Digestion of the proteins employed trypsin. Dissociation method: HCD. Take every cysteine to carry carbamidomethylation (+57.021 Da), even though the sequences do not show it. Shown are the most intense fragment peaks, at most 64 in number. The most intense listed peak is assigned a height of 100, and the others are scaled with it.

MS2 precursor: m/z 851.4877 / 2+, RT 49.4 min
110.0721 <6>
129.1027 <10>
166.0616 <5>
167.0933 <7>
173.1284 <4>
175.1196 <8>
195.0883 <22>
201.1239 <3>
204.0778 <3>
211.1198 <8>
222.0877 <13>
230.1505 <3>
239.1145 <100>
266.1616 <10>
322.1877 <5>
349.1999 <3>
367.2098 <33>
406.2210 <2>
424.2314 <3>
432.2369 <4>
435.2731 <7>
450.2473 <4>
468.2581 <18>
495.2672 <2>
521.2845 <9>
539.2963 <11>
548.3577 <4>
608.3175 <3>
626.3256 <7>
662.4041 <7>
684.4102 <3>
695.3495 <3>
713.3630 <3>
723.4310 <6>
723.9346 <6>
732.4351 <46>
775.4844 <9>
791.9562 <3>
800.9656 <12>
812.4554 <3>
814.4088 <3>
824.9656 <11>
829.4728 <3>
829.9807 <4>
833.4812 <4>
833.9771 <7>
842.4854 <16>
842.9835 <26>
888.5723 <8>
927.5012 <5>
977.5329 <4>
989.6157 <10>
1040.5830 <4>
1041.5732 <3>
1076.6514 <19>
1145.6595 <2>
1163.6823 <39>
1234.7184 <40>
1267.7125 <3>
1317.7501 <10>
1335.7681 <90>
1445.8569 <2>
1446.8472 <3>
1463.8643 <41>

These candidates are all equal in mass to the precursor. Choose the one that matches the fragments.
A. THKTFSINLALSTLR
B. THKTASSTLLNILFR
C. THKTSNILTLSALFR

Candidate B, THKTASSTLLNILFR. Matching b and y ions: 9 for A, 25 for B and 12 for C.

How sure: firm, 99%
Fragment matches:
239.1145 → b2
1335.7681 → y12
732.4351 → y13++
1463.8643 → y13
1234.7184 → y11
1163.6823 → y10
367.2098 → b3
842.9835 → parent-NH3++
1076.6514 → y9
468.2581 → b4
842.4854 → parent-H2O++
800.9656 → y14++
539.2963 → b5
1317.7501 → y12-H2O
989.6157 → y8
266.1616 → int(HK)
775.4844 → y6
521.2845 → b5-H2O
175.1196 → y1
888.5723 → y7
211.1198 → a2
662.4041 → y5
435.2731 → y3
626.3256 → b6
723.9346 → y13-H2O++ isotope
110.0721 → Imm-H
723.4310 → y13-H2O++
927.5012 → b9
322.1877 → y2
1040.5830 → b10
548.3577 → y4
450.2473 → b4-H2O
713.3630 → b7
791.9562 → y14-H2O++
608.3175 → b6-H2O
349.1999 → b3-H2O
1446.8472 → y13-NH3
1267.7125 → b12
814.4088 → b8
230.1505 → int(KT)
695.3495 → b7-H2O
1445.8569 → y13-H2O